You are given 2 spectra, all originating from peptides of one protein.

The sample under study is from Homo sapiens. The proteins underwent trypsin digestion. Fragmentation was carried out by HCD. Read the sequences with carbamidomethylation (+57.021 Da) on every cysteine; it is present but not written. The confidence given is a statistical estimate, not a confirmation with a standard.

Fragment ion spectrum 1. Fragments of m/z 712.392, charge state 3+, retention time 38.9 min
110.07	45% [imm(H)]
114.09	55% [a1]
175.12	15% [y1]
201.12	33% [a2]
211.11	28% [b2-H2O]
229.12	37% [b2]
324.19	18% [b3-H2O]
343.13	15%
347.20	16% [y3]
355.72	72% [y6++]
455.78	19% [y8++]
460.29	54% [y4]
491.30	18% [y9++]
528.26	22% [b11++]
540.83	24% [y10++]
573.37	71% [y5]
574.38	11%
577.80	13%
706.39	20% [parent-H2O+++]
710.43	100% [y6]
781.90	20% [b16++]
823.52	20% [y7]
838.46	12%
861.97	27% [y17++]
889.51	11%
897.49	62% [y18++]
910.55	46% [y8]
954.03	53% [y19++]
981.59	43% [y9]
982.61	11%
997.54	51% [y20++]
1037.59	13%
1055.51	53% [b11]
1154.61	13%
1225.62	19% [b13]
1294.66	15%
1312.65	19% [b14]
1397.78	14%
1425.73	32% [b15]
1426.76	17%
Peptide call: [Acetyl]-VSLAADRGGADVASIHLLTAR (secure, 99%)

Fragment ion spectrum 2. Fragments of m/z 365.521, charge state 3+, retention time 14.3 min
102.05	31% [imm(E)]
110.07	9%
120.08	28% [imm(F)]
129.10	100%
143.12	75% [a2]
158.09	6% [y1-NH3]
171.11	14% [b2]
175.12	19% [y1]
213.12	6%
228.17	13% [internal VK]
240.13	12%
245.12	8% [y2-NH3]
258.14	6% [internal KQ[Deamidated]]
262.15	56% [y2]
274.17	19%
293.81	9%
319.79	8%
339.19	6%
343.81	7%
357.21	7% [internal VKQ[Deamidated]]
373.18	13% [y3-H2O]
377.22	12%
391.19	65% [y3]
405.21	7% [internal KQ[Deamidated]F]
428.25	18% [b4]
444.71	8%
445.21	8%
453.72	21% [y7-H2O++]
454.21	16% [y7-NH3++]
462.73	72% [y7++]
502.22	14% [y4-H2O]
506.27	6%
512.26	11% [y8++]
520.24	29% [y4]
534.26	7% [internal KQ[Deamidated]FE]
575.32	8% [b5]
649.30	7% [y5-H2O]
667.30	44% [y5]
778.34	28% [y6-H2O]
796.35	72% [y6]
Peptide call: AVKQ[Deamidated]FEESR (secure, 99%)

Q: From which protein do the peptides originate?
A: Thyroglobulin (TG, P01266).